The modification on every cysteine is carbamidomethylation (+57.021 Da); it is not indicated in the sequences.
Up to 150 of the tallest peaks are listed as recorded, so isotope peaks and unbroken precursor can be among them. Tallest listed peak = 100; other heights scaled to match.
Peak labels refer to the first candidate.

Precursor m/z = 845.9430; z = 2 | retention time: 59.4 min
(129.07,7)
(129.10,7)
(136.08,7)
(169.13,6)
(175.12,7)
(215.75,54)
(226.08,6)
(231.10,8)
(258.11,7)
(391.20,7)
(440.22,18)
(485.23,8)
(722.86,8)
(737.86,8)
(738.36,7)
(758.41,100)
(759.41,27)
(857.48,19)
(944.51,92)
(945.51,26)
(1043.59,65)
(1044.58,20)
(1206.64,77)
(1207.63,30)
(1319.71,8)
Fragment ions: b(2) = 129.07 | imm Y = 136.08 | y(1) = 175.12 | b(3) = 258.11 | int. NLY = 391.20 | b(5) = 485.23 | y(7) = 758.41 | y(7) iso1 = 759.41 | y(8) = 857.48 | y(9) = 944.51 | y(10) = 1043.59 | y(10) iso1 = 1044.58 | y(11) = 1206.64 | y(12) = 1319.71
Match: GAENLYVSVPQGTTVR (0.99)
Precursor mass error: +1.7 ppm
Bond coverage: 9 of 15
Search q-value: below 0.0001
Observed mass: 1689.871 Da
Stretches of unproven order: G1-A2, P10-V15

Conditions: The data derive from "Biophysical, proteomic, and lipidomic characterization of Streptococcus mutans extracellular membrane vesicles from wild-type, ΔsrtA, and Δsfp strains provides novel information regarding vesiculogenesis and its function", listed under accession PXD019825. The sample material stems from Streptococcus mutans serotype C. Digestion of the proteins employed trypsin. The measurements were made on Q Exactive HF.